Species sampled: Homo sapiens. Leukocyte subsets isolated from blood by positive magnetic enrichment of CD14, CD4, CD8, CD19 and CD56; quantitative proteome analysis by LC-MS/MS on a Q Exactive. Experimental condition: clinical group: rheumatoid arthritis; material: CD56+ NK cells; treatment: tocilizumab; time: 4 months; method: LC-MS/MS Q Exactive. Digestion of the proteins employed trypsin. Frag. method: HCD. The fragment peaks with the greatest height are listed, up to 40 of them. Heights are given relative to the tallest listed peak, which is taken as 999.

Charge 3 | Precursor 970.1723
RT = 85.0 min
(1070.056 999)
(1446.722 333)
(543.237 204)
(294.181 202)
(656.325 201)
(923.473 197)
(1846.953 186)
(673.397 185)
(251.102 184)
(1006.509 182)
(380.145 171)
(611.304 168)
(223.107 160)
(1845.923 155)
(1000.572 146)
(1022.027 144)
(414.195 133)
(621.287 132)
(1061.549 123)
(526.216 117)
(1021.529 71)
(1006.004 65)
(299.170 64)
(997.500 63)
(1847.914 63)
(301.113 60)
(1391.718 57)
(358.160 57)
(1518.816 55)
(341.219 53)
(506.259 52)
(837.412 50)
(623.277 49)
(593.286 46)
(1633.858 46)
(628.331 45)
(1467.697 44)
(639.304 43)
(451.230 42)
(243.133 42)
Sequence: IEDANLIPPVPDDKFQDLVDAVRAEK picked at isotope +1
Chance of being right: 90%
Runners-up: -
Mods: none
Molecular formula: C129H207N33O43
Bond coverage: 11 of 25
Source protein: Thrombospondin-1 (THBS1, P07996)
Protein positions: 61-86
Species: Homo sapiens
Precursor neutral mass: 2907.495 Da (M+1 peak)
Residues whose order the peaks leave open: I1-E2, A4-N5, P9-V10, P11-D12, K14-D17, L18-D20, A21-K26
Fragment matches: 243.133 is b2 | 294.181 is internal PPV | 299.170 is internal ANL | 301.113 is internal DAN | 341.219 is internal NLI | 358.160 is b3 | 414.195 is internal DANL | 506.259 is internal PPVPD | 526.216 is b5-NH3 | 543.237 is b5 | 621.287 is internal PPVPDD | 628.331 is a6 | 639.304 is b6-NH3 | 656.325 is b6 | 673.397 is y6 | 923.473 is y16²⁺ | 1000.572 is y9 | 1021.529 is y18²⁺ | 1022.027 is y18²⁺ M+1 | 1061.549 is y19-NH3²⁺ | 1070.056 is y19²⁺ | 1518.816 is y13 | 1633.858 is y14 | 1845.923 is y16